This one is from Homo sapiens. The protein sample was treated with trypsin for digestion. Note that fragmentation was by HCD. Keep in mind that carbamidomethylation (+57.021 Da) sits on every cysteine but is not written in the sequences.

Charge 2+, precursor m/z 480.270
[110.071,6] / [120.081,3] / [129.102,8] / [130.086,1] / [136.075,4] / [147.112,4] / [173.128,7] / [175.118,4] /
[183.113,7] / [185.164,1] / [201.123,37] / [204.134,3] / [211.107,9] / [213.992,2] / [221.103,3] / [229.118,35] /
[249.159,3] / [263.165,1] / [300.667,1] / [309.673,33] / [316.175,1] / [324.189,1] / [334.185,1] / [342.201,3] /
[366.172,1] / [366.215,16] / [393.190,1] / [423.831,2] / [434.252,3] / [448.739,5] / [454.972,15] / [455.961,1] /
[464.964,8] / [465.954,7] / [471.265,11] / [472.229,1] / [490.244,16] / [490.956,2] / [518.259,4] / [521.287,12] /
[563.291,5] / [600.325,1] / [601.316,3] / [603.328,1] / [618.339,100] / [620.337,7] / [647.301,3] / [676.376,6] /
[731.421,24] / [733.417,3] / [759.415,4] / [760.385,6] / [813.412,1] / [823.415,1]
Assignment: EVLPSMRK
Reliability: 99%
Modified residues: none; Calculated mass: 958.5270 Da; Species: Homo sapiens; Measured neutral mass: 958.525 Da
Explained peaks:
[110.071,6] [?] / [120.081,3] [?] / [129.102,8] [y(1)-H2O] / [130.086,1] [y(1)-NH3] / [136.075,4] [?] / [147.112,4] [y(1)] / [173.128,7] [?] / [175.118,4] [?] /
[183.113,7] [?] / [185.164,1] [?] / [201.123,37] [a(2)] / [204.134,3] [?] / [211.107,9] [b(2)-H2O] / [213.992,2] [?] / [221.103,3] [?] / [229.118,35] [b(2)] /
[249.159,3] [?] / [263.165,1] [?] / [300.667,1] [y(5)-H2O²⁺] / [309.673,33] [y(5)²⁺] / [316.175,1] [?] / [324.189,1] [b(3)-H2O] / [334.185,1] [?] / [342.201,3] [b(3)] /
[366.172,1] [?] / [366.215,16] [y(6)²⁺] / [393.190,1] [?] / [423.831,2] [?] / [434.252,3] [y(3)] / [448.739,5] [?] / [454.972,15] [?] / [455.961,1] [?] /
[464.964,8] [?] / [465.954,7] [?] / [471.265,11] [precursor-H2O²⁺] / [472.229,1] [?] / [490.244,16] [?] / [490.956,2] [?] / [518.259,4] [?] / [521.287,12] [y(4)] /
[563.291,5] [?] / [600.325,1] [y(5)-H2O] / [601.316,3] [y(5)-NH3] / [603.328,1] [?] / [618.339,100] [y(5)] / [620.337,7] [?] / [647.301,3] [?] / [676.376,6] [?] /
[731.421,24] [y(6)] / [733.417,3] [?] / [759.415,4] [?] / [760.385,6] [?] / [813.412,1] [?] / [823.415,1] [?]